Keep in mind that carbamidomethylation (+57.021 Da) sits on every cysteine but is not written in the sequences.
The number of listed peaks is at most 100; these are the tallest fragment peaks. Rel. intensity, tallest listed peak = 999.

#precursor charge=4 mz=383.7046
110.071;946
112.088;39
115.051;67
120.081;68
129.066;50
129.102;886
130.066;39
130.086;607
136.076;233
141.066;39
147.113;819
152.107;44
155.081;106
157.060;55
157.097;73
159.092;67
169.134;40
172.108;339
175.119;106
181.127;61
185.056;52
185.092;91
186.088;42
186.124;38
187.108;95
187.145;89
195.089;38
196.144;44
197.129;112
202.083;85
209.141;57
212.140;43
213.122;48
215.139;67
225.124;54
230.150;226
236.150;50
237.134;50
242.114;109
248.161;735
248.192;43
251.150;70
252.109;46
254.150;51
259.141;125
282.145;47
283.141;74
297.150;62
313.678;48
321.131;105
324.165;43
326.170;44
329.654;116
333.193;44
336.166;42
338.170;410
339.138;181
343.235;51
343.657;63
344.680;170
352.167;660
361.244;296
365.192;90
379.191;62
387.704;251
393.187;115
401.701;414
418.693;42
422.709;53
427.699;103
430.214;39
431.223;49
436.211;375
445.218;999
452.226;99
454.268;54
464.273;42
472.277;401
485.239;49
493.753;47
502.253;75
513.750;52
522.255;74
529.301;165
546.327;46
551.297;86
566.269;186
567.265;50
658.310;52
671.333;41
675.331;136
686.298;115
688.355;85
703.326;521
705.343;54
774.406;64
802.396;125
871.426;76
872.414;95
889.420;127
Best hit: SNHLNHVSPGQLTK
Probability correct: 0.99
Formula: C65H106N22O21 | Monoisotopic mass: 1530.7903 Da | Backbone bonds with an ion: 12 of 13 | From protein: Cyclin-Y-like protein 1 (CCNYL1, Q8N7R7) | Organism: Homo sapiens | Observed mass: 1530.789 Da | Order not fixed by the main ion series: S1-N2
Fragment ions: H immonium 110.071, y1-H2O 129.102, y1-NH3 130.086, y1 147.113, int(PG) 155.081, int(SP-CO) 157.097, y3^2+ 181.127, b2-NH3 185.056, int(SP) 185.092, int(GQ) 186.088, int(VS) 187.108, int(LT-CO) 187.145, int(LT-H2O) 197.129, b2 202.083, int(HV-CO) 209.141, int(LT) 215.139, y2-H2O 230.150, y4-H2O^2+ 236.150, int(HV) 237.134, int(SPG) 242.114, y2 248.161, int(HL) 251.150, int(NH) 252.109, int(PGQ) 283.141, b8^3+ 297.150, y6-NH3^2+ 313.678, b3-H2O 321.131, int(HVS) 324.165, b3 339.138, y3-H2O 343.235, b6-NH3^2+ 343.657, b6^2+ 352.167, y3 361.244, int(NHL) 365.192, b7-NH3^2+ 393.187, b7^2+ 401.701, b8-H2O^2+ 436.211, b8^2+ 445.218, b4 452.226, y4-NH3 472.277, int(HLNH) 502.253, b10^2+ 522.255, y5-NH3 529.301, y5 546.327, b5 566.269, a6 675.331, b6-NH3 686.298, b6 703.326, a7 774.406, b7 802.396, b8-H2O 871.426, b8 889.420

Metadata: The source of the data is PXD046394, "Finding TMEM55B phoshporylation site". Species sampled: Homo sapiens. Protein cleavage by trypsin. The instrument was Orbitrap Fusion Lumos, and the fragmentation method was HCD.